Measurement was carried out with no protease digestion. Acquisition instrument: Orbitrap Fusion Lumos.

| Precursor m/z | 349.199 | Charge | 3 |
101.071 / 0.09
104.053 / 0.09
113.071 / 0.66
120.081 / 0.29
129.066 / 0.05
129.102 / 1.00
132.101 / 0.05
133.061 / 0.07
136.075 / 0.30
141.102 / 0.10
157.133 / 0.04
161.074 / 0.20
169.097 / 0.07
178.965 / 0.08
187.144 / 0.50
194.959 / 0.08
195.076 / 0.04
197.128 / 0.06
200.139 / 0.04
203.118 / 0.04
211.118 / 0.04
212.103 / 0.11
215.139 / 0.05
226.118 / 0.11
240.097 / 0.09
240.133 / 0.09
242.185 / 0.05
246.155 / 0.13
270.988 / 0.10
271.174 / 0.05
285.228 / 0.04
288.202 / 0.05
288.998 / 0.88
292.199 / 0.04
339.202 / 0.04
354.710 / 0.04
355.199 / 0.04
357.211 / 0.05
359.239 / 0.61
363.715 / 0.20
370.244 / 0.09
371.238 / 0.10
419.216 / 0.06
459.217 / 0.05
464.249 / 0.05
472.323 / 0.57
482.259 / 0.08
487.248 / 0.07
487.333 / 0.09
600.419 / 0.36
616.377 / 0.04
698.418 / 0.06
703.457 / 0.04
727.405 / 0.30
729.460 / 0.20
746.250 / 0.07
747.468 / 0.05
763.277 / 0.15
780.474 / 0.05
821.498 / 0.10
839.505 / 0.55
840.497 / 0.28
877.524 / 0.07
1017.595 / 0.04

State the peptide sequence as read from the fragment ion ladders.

Since the precursor at m/z 349.199 has charge 3+, its neutral mass is 1044.575 Da.

y series, C-terminal residue first, counted from water plus a proton (19.018):
y1 132.101: +113.083 = L/I
y2 288.202: +156.101 = R
y3 359.239: +71.037 = A
y4 472.323: +113.084 = L/I
y5 600.419: +128.096 = K
y6 729.460: +129.041 = E
From the last y ion to the intact peptide (MH+): 316.12 = tentatively C(+57.02) + R, order unknown

Partial sequence: <gap 316.12>EKLARL. L stands for leucine or isoleucine, which have the same mass.

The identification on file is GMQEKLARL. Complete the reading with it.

GMQ weighs 316.121, for the gap of 316.12.
The peptide's calculated mass is 1044.575 Da.

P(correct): 99%
Fragment matches:
- Q immonium, 101.071
- M immonium, 104.053
- y1, 132.101
- a2, 161.074
- y2-NH3, 271.174
- y2, 288.202
- y5-NH3++, 292.199
- y3, 359.239
- y4, 472.323
- y5, 600.419
- y6, 729.460
- y7-H2O, 839.505
- y7-NH3, 840.497